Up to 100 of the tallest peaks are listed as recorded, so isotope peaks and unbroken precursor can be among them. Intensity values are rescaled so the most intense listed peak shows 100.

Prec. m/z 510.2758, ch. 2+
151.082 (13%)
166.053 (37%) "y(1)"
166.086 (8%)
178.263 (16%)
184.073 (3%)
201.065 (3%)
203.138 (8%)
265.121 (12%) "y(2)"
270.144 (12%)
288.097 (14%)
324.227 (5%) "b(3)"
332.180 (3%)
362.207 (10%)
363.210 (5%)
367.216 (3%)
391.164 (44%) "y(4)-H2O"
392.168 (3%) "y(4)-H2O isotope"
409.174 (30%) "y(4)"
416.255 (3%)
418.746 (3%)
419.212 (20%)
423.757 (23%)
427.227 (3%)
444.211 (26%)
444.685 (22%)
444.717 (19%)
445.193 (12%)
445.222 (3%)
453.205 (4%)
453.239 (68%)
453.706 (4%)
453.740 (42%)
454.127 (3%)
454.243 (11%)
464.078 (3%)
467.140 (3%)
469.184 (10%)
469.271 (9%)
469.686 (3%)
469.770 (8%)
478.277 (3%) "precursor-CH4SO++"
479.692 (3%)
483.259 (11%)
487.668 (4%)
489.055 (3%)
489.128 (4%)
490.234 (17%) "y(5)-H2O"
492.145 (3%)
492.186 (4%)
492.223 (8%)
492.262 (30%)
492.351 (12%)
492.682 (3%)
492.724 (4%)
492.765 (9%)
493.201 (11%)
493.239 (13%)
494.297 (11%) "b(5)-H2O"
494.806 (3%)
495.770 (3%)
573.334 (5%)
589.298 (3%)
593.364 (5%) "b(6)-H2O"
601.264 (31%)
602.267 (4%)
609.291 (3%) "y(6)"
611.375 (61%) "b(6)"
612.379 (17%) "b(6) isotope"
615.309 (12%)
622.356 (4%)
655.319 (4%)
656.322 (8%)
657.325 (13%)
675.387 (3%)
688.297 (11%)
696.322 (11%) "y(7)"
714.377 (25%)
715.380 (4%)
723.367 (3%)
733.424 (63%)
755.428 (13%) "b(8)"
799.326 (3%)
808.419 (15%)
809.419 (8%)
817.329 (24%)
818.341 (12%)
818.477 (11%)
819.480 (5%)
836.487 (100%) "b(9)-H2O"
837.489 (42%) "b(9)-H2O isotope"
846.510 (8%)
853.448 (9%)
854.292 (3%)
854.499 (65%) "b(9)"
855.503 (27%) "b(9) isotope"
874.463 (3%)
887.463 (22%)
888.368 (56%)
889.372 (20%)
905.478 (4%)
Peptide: LPLSTVGSVM[Oxidation]
ID confidence: 99%
Formula: C44H78N10O15S | Theoretical neutral mass: 1018.5369 Da | Share of listed intensity explained: 35% | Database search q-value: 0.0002
Further peaks fit a co-eluting peptide: M[Oxidation]PQDLSEAL [z=2] - 203.138: y(2); 332.180: y(3); 419.212: y(4); 601.264: b(5); 688.297: b(6)

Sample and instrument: The origin of the sample is Homo sapiens. Conditions of this sample: material: brain tumor tissue; clinical group: medulloblastoma; extract: HLA class I immunoprecipitation (W6/32). Prep note: protease digestion skipped. MS/MS on Orbitrap Fusion Lumos, fragmentation by CID.